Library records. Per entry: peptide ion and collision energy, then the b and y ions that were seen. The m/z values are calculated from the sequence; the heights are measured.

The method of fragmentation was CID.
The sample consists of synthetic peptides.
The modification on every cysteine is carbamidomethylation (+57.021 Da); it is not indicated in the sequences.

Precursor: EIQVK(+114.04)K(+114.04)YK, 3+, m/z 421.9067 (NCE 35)
147.113 4 y1
243.134 6 b2
276.661 8 y3^2
310.176 34 y2
356.703 3 b5^2
371.193 1 b3
397.730 100 y4^2
447.264 33 y5^2
470.261 3 b4
511.293 13 y6^2
552.314 20 y3
559.304 2 b7^2
567.835 5 y7^2

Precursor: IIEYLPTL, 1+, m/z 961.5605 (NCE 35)
330.202 10 y3
356.218 4 b3
443.286 6 y4
519.281 57 b4
606.350 4 y5
632.365 100 b5
729.418 3 b6
735.392 2 y6
830.466 9 b7

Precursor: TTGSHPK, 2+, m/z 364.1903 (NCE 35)
147.113 5 y1
203.103 40 b2
234.632 6 y4^2
244.166 11 y2
260.124 3 b3
263.143 7 y5^2
291.138 11 b6^2
313.666 14 y6^2
347.156 100 b4
381.224 31 y3
468.257 5 y4
484.215 12 b5
525.278 94 y5
581.268 7 b6
626.326 7 y6

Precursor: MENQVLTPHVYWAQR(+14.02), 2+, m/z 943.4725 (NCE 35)
375.133 3 b3
388.230 2 y3
487.254 2 y7^2
503.192 5 b4
535.780 1 y8^2
574.310 8 y4
575.290 3 b10^2
586.304 3 y9^2
602.260 11 b5
692.380 2 y11^2
715.344 6 b6
737.373 20 y5
749.861 1 b12^2
756.410 3 y12^2
813.431 11 y13^2
816.392 12 b7
836.441 6 y6
877.952 3 y14^2
913.445 4 b8
973.500 4 y7
1050.504 3 b9
1070.553 100 y8
1149.572 11 b10
1171.601 46 y9
1284.685 36 y10
1312.635 6 b11
1383.753 7 y11
1498.715 2 b12
1511.812 2 y12
1569.752 1 b13
1697.810 2 b14

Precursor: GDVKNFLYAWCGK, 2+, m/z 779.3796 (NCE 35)
272.124 2 b3
364.165 32 y3
392.676 2 y6^2
400.219 3 b4
469.243 1 b8^2
514.262 36 b5
550.244 60 y4
597.801 2 b10^2
621.281 83 y5
643.821 44 y10^2
661.330 29 b6
677.816 6 b11^2
693.355 43 y11^2
706.327 2 b12^2
750.869 15 y12^2
784.345 16 y6
897.429 58 y7
937.478 42 b8
1008.515 34 b9
1044.497 100 y8
1194.594 26 b10
1286.635 4 y10
1354.625 10 b11
1411.646 7 b12

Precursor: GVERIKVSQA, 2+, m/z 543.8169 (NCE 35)
157.097 2 b2
218.114 13 y2
286.140 4 b3
305.146 24 y3
323.200 2 y6^2
342.214 5 b6^2
391.748 8 b7^2
401.251 23 y7^2
404.214 18 y4
435.264 10 b8^2
442.241 32 b4
465.772 18 y8^2
499.293 47 b9^2
515.306 29 y9^2
532.309 95 y5
555.325 27 b5
645.393 11 y6
683.420 88 b6
782.488 100 b7
801.494 6 y7
869.520 27 b8
930.537 9 y8

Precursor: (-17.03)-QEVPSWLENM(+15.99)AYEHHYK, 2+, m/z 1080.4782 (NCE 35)
310.176 1 y2
437.203 2 b4
447.235 8 y3
524.235 4 b5
584.294 15 y4
710.314 5 b6
713.337 11 y5
725.825 2 y11^2
818.864 12 y12^2
823.398 7 b7
857.364 1 b14^2
862.380 3 y13^2
876.400 15 y6
910.907 100 y14^2
925.894 6 b15^2
947.437 15 y7
952.441 3 b8
960.441 15 y15^2
1007.425 21 b16^2
1024.962 2 y16^2
1066.484 1 b9
1094.472 5 y8
1208.515 21 y9
1213.519 8 b10
1284.557 1 b11
1337.558 27 y10
1447.620 1 b12
1450.642 22 y11
1636.721 3 y12
1713.721 5 b14
1723.753 2 y13
1850.780 4 b15

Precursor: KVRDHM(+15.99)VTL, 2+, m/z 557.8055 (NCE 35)
233.150 9 y2
332.218 2 y3
384.272 13 b3
392.200 11 b6^2
441.734 84 b7^2
444.224 2 y7^2
479.253 9 y4
492.258 100 b8^2
493.758 11 y8^2
499.299 76 b4
616.312 47 y5
636.358 13 b5
731.339 4 y6
783.393 9 b6
882.461 9 b7
887.440 7 y7
986.509 4 y8

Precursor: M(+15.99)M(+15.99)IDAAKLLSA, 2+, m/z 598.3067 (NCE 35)
177.087 19 y2
290.171 10 y3
295.078 49 b2
337.216 1 y7^2
397.183 4 b7^2
403.255 9 y4
408.162 42 b3
453.725 56 b8^2
510.267 91 b9^2
523.189 22 b4
524.789 2 y10^2
531.350 42 y5
553.783 57 b10^2
602.387 4 y6
665.263 82 b6
673.424 21 y7
788.451 88 y8
793.358 29 b7
901.535 62 y9
906.442 46 b8
1019.526 100 b9
1048.571 1 y10

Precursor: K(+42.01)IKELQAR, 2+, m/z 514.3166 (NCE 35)
175.119 6 y1
244.153 2 y4^2
246.156 6 y2
284.197 16 b2
372.722 13 y6^2
374.215 11 y3
391.742 2 b6^2
412.292 5 b3
427.261 4 b7^2
429.264 6 y7^2
487.299 37 y4
541.334 11 b4
616.341 44 y5
654.419 4 b5
744.436 100 y6
782.477 6 b6
853.514 6 b7
857.520 11 y7